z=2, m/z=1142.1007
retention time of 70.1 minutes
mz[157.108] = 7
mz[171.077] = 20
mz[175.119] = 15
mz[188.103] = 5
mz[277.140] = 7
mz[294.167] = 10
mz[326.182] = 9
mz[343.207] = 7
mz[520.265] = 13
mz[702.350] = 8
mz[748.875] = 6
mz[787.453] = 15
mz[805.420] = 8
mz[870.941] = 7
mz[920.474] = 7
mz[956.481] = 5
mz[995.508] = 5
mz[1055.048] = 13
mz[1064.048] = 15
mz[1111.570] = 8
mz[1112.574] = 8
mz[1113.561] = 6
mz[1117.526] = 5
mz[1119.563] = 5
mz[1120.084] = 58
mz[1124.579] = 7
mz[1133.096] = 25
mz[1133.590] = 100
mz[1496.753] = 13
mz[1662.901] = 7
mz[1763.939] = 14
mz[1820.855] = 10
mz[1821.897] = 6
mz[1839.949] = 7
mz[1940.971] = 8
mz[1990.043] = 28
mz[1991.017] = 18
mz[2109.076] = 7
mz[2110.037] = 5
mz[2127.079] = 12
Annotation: 175.119 -> y1 +R, 343.207 -> y3 +PA, 787.453 -> y7, 1662.901 -> y15, 1763.939 -> y16 +T, 1990.043 -> y18 +PE, 995.508 -> y18^2+, 2127.079 -> y19 +H, 1064.048 -> y19^2+, 294.167 -> b2 +RH, 520.265 -> b4 +PE, 1496.753 -> b13, 748.875 -> b13^2+, 805.420 -> b14^2+ +L, 870.941 -> b15^2+ +M, 1839.949 -> b16 +V, 920.474 -> b16^2+, 1940.971 -> b17 +T, 2109.076 -> b19 +PA, 1055.048 -> b19^2+, 157.108 -> y1-H2O, 326.182 -> y3-NH3, 1113.561 -> y10-H2O, 2110.037 -> y19-NH3, 277.140 -> b2-NH3, 1821.897 -> b16-H2O, 1133.096 -> precursor-H2O^2+, 1133.590 -> precursor-NH3^2+
Suggested sequence: RHPETGLFTLQSELMVTPAR
Confidence in the match: 0.99
Runners-up: nothing close
Modifications: none | Monoisotopic mass: 2282.1841 Da | Explained intensity: 71% | Bonds covered: 10 of 19 | Measured neutral mass: 2282.187 Da

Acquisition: Source species: Homo sapiens. The sample: material: lung tissue; clinical group: adjacent non-malignant lung tissue; method: nanoLC-MS/MS, Q Exactive Plus, data-dependent, label-free. enzyme=trypsin. These are HCD spectra.